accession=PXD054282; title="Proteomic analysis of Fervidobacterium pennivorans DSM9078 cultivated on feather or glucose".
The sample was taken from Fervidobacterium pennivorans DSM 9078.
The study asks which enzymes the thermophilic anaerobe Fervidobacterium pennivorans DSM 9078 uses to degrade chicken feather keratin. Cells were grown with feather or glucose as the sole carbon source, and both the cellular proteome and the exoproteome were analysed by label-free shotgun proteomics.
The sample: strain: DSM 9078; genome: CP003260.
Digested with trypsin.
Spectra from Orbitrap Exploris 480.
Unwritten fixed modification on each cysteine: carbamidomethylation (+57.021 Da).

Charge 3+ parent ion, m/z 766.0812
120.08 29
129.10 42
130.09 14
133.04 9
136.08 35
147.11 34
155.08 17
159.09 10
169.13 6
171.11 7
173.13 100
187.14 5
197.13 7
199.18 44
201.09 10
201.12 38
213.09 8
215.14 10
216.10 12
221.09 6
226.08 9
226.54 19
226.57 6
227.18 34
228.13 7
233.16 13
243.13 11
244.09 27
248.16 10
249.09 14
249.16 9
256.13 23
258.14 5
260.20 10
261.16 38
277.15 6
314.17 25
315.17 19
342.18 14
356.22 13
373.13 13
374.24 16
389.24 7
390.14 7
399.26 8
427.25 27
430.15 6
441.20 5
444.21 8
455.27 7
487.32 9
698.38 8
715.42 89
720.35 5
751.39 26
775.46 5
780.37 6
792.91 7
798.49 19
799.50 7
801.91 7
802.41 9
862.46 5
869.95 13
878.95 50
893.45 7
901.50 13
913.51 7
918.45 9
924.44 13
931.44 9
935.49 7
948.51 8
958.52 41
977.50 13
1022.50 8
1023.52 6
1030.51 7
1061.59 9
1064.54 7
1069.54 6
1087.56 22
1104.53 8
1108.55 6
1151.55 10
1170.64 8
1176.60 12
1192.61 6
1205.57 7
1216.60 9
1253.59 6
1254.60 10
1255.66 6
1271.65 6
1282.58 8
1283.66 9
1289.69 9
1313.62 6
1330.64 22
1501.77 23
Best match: ILEALPGTPDIDLNTSEKELK
Confidence: 0.99
Mods: none
Molecular formula: C101H170N24O36
Protein match: Signal recognition particle protein (ffh, H9UBY9)
Taxon: Fervidobacterium pennivorans
Measured neutral mass: 2295.222 Da
Residues whose order the peaks leave open: P6-G7, P9-D10, N14-K18
Matched peaks: y1 147.11 | y2 260.20 | y3 389.24 | y8 948.51 | y9 1061.59 | y10 1176.60 | y11 1289.69 | y13 1501.77 | y13^2 751.39 | y14^2 801.91 | y16^2 878.95 | y17^2 935.49 | b2 227.18 | b3 356.22 | b4 427.25 | y1-H2O 129.10 | y1-NH3 130.09 | y14-H2O^2 792.91 | y16-H2O^2 869.95 | a2 199.18 | a4 399.26 | internal-PGT 256.13 | internal-LEA 314.17 | internal-PDID 441.20 | internal-DLNT 444.21 | y14^2 iso1 802.41